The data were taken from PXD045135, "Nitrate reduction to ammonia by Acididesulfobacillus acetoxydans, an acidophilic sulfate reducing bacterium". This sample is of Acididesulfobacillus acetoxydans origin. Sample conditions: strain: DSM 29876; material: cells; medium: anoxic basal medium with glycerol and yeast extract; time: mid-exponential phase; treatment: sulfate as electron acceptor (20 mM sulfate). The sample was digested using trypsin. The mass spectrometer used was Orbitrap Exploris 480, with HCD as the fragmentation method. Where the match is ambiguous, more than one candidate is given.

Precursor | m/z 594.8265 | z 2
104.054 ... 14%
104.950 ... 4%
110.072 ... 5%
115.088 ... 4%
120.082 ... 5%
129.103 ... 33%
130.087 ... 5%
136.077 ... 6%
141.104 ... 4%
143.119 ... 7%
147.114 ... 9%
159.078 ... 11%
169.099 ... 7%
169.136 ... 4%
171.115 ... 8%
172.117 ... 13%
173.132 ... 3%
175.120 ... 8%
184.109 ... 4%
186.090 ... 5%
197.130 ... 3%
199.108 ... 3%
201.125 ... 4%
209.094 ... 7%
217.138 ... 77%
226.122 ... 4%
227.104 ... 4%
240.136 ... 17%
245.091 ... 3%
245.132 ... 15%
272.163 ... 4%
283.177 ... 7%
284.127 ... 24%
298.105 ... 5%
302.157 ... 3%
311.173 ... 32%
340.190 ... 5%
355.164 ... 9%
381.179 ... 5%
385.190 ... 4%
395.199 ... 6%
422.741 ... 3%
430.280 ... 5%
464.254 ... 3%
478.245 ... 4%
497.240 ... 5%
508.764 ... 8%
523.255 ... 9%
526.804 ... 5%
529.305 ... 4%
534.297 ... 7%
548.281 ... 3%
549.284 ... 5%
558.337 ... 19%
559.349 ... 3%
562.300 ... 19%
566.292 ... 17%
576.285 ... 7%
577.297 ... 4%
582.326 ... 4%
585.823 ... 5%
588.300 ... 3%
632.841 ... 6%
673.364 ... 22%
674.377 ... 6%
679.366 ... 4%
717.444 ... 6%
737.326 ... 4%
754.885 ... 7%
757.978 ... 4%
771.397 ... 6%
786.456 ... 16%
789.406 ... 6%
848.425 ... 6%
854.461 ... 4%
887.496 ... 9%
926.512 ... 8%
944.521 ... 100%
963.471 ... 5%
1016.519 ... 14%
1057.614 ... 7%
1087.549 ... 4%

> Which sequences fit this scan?
MIGTLDQGVVR (prob. 0.99)

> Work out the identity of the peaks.
104.05: imm(M), 143.12: internal-IG-CO, 159.08: internal-GT, 171.12: internal-IG, 175.12: y1, 186.09: internal-QG, 217.14: a2, 245.13: b2, 272.16: internal-IGT, 302.16: b3, 385.19: b4-H2O, 430.28: y4, 464.25: y9-NH3++, 529.31: y10++, 558.34: y5, 585.82: parent-H2O++, 673.36: y6, 786.46: y7, 887.50: y8, 926.51: y9-H2O, 944.52: y9, 1057.61: y10

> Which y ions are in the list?
y1, y4, y5, y6, y7, y8, y9 and y10.

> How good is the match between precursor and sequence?
Theoretical m/z 594.8239; mass error +4.4 ppm.

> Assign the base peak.
The ion y9 accounts for m/z 944.521: the last 9 residues (GTLDQGVVR), charge 1+.

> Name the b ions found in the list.
b2 and b3.